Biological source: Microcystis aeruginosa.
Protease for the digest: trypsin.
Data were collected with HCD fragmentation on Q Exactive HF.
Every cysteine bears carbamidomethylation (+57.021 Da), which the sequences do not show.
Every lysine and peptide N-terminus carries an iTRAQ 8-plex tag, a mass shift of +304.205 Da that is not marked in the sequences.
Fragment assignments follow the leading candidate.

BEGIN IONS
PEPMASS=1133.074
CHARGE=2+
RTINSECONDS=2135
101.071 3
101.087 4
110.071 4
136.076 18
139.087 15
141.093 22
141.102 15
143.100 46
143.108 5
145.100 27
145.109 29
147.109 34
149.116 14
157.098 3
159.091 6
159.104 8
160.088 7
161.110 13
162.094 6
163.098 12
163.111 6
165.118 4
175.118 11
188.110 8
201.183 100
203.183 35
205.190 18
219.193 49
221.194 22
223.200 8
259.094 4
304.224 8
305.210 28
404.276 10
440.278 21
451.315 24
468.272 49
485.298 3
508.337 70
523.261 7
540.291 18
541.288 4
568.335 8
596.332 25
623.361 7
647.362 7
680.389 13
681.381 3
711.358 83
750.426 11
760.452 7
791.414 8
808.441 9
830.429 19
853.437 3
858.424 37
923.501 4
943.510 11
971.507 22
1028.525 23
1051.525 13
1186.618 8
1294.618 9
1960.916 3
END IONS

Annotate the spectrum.
y1 +K (451.315); y2 +G (508.337); y3 +D (623.361); y4 +G (680.389); y5 +Q (808.441); y7 +NE (1051.525); y9 +GW (1294.618); b1 +Y (468.272); b2 +Q (596.332); b3 +D (711.358); b4 +F (858.424); b5 +L (971.507); b6 +G (1028.525); y5-NH3 (791.414); a1 (440.278); a2 (568.335); a4 (830.429); a5 (943.510); immonium Q (101.071); immonium Y (136.076); immonium W (159.091); whole tag (305.210)

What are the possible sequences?
YQDFLGWNEQGDGK
Probability: 99%